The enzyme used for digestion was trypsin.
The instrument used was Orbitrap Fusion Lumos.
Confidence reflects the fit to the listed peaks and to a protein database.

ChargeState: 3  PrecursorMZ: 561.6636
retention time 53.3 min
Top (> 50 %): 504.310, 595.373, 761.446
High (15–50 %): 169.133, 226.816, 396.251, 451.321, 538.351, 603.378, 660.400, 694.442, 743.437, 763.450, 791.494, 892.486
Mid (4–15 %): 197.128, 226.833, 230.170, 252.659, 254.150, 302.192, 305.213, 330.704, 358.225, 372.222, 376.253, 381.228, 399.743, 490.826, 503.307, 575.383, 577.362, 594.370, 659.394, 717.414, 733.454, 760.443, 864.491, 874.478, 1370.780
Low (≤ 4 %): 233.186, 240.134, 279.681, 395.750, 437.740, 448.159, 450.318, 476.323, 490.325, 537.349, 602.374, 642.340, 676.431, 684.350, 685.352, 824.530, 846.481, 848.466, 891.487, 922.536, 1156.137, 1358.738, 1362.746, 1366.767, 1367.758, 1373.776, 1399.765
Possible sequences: {"[TMTpro]-AQVGTMPVGSK[TMTpro]": "99%"}
Mods: a TMTpro tag on the N-terminus and a TMTpro tag on K11
Molecular formula: C61[13C]14H129N15[15N]4O21S
Error: +0.4 ppm
Intensity explained: 72%
Backbone bonds with an ion: 10 of 10
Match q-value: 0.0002
Measured neutral mass: 1681.969 Da
Fragment assignments:
- y1, 451.321
- y2, 538.351
- y3, 595.373
- y4, 694.442
- y5, 791.494
- y5++, 396.251
- y6, 922.536
- b1, 376.253
- b2, 504.310
- b3, 603.378
- b4, 660.400
- b5, 761.446
- b6, 892.486
- y3-H2O, 577.362
- y4-H2O, 676.431
- b5-H2O, 743.437
- b6-H2O, 874.478
- a3, 575.383
- a5, 733.454
- a6, 864.491
- int(PV-CO), 169.133
- int(PV), 197.128
- int(PVG), 254.150
- whole tag, 305.213